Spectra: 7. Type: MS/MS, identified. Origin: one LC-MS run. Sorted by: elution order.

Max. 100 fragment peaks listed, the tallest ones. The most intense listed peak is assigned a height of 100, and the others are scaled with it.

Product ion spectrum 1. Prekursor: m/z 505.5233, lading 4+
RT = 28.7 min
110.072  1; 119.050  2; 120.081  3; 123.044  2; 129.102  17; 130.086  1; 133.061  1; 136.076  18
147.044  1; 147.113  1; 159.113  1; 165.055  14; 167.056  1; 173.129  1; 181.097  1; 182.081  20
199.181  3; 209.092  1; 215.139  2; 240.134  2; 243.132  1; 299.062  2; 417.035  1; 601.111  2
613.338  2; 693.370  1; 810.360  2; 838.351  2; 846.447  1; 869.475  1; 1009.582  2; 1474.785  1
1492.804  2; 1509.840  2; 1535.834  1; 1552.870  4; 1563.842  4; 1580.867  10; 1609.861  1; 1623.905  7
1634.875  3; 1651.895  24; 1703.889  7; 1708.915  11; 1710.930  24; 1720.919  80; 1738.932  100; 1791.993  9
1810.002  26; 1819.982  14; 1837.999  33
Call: SVRTPSQRVRPASSAASVY
Certainty: 0.90
Also possible: none found
Modifications: none
Theoretical neutral mass: 2018.0657 Da
Interpreted peaks: {"136.076": "immonium Y", "159.113": "a2", "182.081": "y1", "613.338": "b18³⁺", "1492.804": "b14-NH3", "1552.870": "a15", "1563.842": "b15-NH3", "1580.867": "b15", "1623.905": "a16", "1634.875": "b16-NH3", "1651.895": "b16", "1710.930": "a17", "1720.919": "b17-H2O", "1738.932": "b17", "1810.002": "a18", "1819.982": "b18-H2O", "1837.999": "b18"}

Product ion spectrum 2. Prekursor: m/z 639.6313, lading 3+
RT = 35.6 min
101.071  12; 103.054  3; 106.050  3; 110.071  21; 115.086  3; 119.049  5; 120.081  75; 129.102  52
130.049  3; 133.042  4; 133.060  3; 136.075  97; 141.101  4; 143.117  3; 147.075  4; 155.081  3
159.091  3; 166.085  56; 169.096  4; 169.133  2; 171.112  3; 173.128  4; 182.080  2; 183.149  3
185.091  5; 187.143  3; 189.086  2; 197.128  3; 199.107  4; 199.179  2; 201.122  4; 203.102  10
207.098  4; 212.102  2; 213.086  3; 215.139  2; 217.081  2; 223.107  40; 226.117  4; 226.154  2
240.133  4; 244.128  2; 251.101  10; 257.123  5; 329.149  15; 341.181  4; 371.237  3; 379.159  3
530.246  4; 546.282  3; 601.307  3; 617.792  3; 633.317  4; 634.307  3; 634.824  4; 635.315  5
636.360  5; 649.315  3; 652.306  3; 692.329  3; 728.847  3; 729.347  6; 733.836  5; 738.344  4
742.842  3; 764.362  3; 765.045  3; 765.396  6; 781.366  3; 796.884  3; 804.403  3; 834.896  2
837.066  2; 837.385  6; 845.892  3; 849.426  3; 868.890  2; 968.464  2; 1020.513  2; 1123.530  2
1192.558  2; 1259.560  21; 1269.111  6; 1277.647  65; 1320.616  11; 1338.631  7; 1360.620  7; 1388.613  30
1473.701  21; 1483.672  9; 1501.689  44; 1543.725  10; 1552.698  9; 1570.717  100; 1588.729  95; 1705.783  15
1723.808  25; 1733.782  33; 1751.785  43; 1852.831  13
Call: SYQTNKERHDELSYF
Certainty: 0.99
Also possible: none found
Modifications: none
Theoretical neutral mass: 1915.8701 Da
Interpreted peaks: {"101.071": "immonium Q", "110.071": "immonium H", "120.081": "immonium F", "136.075": "immonium Y", "166.085": "y1", "173.128": "LS-CO internal", "201.122": "LS internal", "223.107": "a2", "251.101": "b2", "329.149": "y2", "379.159": "b3", "742.842": "b12-NH3²⁺", "1259.560": "b10", "1360.620": "a11", "1388.613": "b11", "1473.701": "a12", "1483.672": "b12-H2O", "1501.689": "b12", "1570.717": "b13-H2O", "1588.729": "b13", "1733.782": "b14-H2O", "1751.785": "b14"}

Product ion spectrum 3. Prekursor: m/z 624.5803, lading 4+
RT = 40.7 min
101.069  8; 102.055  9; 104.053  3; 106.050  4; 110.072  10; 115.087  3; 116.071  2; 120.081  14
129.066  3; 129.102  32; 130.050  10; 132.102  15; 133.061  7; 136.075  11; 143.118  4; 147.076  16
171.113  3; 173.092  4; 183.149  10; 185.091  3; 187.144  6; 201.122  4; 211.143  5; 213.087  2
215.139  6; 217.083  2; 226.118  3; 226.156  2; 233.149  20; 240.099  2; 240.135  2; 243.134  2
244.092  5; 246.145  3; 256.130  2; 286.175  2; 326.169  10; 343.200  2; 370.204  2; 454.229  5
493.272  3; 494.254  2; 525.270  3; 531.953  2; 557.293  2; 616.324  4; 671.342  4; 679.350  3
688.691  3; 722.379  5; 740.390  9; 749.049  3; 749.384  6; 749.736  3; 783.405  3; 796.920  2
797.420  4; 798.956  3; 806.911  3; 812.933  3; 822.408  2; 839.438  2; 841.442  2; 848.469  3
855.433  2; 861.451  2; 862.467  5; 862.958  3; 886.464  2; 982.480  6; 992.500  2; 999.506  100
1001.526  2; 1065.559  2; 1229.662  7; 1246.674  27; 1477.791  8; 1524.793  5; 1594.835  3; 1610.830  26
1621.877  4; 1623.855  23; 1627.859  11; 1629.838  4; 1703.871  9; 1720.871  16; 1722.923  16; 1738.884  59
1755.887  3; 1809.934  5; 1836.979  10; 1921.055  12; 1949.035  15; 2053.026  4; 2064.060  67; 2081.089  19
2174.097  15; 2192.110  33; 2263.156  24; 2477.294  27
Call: GTRRHLYDPKLGTDQPLDQATI
Certainty: 0.90
Also possible: none found
Modifications: none
Theoretical neutral mass: 2494.2928 Da
Interpreted peaks: {"101.069": "immonium Q", "110.072": "immonium H", "132.102": "y1", "136.075": "immonium Y", "143.118": "LG-CO internal", "171.113": "LG internal", "173.092": "AT internal", "183.149": "PL-CO internal", "185.091": "DP-CO internal", "211.143": "PL internal", "213.087": "DP internal", "215.139": "y2-H2O", "217.083": "TD internal", "226.118": "QP internal", "226.156": "PK internal", "233.149": "y2", "244.092": "DQ internal", "286.175": "y3-H2O", "326.169": "PLD internal", "454.229": "DQPL internal", "688.691": "b18³⁺", "740.390": "y7-NH3", "796.920": "b14-H2O²⁺", "797.420": "b14-H2O²⁺ M+1", "982.480": "b8-NH3", "999.506": "b8", "1477.791": "b13-H2O", "1610.830": "b14", "1720.871": "b15-H2O", "1738.884": "b15", "1949.035": "b17", "2064.060": "b18", "2174.097": "b19-H2O", "2192.110": "b19", "2263.156": "b20"}

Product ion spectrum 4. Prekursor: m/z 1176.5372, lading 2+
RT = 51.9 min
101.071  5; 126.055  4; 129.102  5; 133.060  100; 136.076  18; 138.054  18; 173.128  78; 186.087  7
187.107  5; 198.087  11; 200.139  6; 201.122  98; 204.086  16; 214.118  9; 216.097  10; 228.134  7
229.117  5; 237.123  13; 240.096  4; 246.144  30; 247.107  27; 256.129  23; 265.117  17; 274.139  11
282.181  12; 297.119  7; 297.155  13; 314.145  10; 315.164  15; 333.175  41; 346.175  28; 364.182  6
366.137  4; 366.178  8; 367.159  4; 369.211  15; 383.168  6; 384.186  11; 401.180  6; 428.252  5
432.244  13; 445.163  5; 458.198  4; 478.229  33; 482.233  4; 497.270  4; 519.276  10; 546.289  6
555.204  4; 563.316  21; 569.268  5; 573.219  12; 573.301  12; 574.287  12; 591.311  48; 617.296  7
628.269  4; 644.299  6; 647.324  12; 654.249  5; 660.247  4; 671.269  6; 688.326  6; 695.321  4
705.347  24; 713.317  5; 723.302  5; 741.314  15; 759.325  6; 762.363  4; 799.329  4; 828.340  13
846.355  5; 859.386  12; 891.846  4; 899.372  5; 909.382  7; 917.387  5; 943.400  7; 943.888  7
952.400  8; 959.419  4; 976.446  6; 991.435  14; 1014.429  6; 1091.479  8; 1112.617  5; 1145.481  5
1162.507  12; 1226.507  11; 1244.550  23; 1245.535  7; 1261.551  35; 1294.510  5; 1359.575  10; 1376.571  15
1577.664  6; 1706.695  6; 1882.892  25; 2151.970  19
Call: YTVNINGNDGNVDGSGQQSVSIN
Certainty: 0.99
Also possible: none found
Modifications: none
Theoretical neutral mass: 2351.0626 Da
Interpreted peaks: {"101.071": "immonium Q", "133.060": "y1", "136.076": "immonium Y", "173.128": "TV-CO internal", "186.087": "GQ internal", "187.107": "SV internal", "198.087": "QS-H2O internal", "201.122": "TV internal", "214.118": "VN internal", "216.097": "QS internal", "228.134": "y2-H2O", "229.117": "y2-NH3", "237.123": "a2", "246.144": "y2", "247.107": "b2-H2O", "256.129": "SVS-H2O internal", "265.117": "b2", "274.139": "SVS internal", "314.145": "GQQ internal", "315.164": "y3-H2O", "333.175": "y3", "346.175": "b3-H2O", "364.182": "b3", "428.252": "TVNI internal", "432.244": "y4", "478.229": "b4", "519.276": "y5", "563.316": "a5", "573.301": "b5-H2O", "574.287": "b5-NH3", "591.311": "b5", "647.324": "y6", "688.326": "b6-NH3", "705.347": "b6", "762.363": "b7", "859.386": "b8-NH3", "991.435": "b9", "1091.479": "y11", "1145.481": "b11-NH3", "1162.507": "b11", "1244.550": "b12-NH3", "1359.575": "b13-NH3", "1577.664": "b16"}

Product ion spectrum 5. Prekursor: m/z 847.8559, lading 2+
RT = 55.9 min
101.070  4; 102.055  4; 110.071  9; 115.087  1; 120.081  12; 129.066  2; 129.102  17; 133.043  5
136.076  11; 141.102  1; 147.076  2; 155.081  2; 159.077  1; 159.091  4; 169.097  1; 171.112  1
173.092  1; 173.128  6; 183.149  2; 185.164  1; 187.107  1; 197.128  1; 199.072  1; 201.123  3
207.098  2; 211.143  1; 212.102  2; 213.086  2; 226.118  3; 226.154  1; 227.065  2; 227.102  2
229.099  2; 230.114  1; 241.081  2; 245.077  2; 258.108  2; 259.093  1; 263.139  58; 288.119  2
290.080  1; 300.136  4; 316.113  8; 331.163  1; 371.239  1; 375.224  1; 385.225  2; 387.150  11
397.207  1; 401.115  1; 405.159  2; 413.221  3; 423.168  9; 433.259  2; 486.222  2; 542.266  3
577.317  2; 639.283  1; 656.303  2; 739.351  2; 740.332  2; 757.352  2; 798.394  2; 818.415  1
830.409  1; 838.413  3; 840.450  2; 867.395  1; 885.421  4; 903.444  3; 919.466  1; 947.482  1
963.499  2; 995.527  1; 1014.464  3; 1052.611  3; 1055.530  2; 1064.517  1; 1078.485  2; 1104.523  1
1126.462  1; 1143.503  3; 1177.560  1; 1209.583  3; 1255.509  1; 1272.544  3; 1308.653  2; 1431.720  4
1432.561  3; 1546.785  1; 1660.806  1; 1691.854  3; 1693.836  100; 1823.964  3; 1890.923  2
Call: PMAIENTQEEEC[Carbamidomethyl]PF
Certainty: 0.99
Also possible: none found
Modifications: carbamidomethylation on C12
Theoretical neutral mass: 1693.6964 Da
Interpreted peaks: {"101.070": "immonium Q", "102.055": "immonium E", "120.081": "immonium F", "133.043": "immonium C(cam)", "229.099": "b2", "263.139": "y2", "300.136": "b3", "385.225": "a4", "387.150": "QEE internal", "405.159": "y3-H2O", "413.221": "b4", "423.168": "y3", "542.266": "b5", "639.283": "b6-NH3", "656.303": "b6", "739.351": "b7-H2O", "740.332": "b7-NH3", "757.352": "b7", "867.395": "b8-H2O", "885.421": "b8", "1014.464": "b9", "1126.462": "b10-NH3", "1143.503": "b10", "1255.509": "b11-NH3", "1272.544": "b11", "1432.561": "b12"}

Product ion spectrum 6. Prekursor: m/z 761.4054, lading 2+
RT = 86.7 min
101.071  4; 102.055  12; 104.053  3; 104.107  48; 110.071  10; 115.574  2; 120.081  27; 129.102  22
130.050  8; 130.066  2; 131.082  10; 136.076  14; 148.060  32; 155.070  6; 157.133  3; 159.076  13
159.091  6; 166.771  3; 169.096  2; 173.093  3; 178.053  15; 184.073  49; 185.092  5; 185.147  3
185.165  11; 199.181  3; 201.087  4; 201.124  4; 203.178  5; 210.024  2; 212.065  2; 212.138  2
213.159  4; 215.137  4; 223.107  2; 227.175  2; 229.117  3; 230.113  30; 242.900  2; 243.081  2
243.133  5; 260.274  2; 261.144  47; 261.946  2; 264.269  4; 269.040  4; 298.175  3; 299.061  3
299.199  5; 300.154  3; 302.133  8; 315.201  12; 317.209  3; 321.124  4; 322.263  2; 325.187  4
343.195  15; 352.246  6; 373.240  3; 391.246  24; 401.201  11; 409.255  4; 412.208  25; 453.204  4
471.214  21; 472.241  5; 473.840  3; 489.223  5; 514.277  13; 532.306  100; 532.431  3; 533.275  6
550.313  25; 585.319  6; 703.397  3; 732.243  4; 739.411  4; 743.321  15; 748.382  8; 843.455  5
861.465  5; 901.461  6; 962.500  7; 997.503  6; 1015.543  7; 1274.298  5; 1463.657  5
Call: SAAILEYLTAEVLE
Certainty: 0.99
Also possible: none found
Modifications: none
Theoretical neutral mass: 1520.7974 Da
Interpreted peaks: {"102.055": "immonium E", "130.050": "y1-H2O", "131.082": "a2", "136.076": "immonium Y", "148.060": "y1", "159.076": "b2", "230.113": "b3", "243.133": "y2-H2O", "261.144": "y2", "300.154": "AEV internal", "302.133": "TAE internal", "315.201": "a4", "325.187": "b4-H2O", "343.195": "b4", "401.201": "TAEV internal", "585.319": "b6", "748.382": "b7", "843.455": "b8-H2O", "861.465": "b8", "962.500": "b9", "1015.543": "b10-H2O"}

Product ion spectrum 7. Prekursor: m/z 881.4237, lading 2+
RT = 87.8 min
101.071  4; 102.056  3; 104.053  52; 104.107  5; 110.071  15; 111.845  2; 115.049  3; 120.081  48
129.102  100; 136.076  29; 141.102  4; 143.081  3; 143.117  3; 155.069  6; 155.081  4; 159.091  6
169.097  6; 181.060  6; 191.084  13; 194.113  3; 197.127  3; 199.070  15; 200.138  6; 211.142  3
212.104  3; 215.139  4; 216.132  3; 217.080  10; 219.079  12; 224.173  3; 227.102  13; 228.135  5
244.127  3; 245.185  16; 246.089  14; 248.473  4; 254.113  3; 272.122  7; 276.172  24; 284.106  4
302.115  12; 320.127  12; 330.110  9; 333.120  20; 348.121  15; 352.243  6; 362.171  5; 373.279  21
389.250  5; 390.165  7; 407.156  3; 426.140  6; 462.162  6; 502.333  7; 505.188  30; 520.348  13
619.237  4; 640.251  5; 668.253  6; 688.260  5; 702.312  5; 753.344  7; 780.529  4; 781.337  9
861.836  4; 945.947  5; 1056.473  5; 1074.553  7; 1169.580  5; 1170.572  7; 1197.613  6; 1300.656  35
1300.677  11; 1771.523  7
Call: [Acetyl]-SSMNPEYDYLFKLL
Certainty: 0.99
Also possible: none found
Modifications: acetylation on the N-terminus
Theoretical neutral mass: 1760.8331 Da
Interpreted peaks: {"102.056": "a1", "104.053": "immonium M", "120.081": "immonium F", "136.076": "immonium Y", "199.070": "b2-H2O", "217.080": "b2", "245.185": "y2", "320.127": "a3", "330.110": "b3-H2O", "333.120": "SMN internal", "348.121": "b3", "373.279": "y3", "389.250": "LFK internal", "390.165": "PEY internal", "462.162": "b4", "502.333": "y4-H2O", "505.188": "PEYD internal", "520.348": "y4", "668.253": "PEYDY internal", "688.260": "b6", "781.337": "PEYDYL internal", "1300.677": "y10"}

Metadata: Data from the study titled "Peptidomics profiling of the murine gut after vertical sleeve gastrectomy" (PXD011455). Species sampled: Mus musculus. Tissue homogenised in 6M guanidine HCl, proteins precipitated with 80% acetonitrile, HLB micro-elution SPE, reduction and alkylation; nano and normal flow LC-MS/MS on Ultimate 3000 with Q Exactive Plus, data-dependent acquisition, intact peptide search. Conditions of this sample: extract: 80% acetonitrile supernatant, HLB solid phase extraction, reduced and alkylated peptides. Note that the peptides were measured with no protease digestion.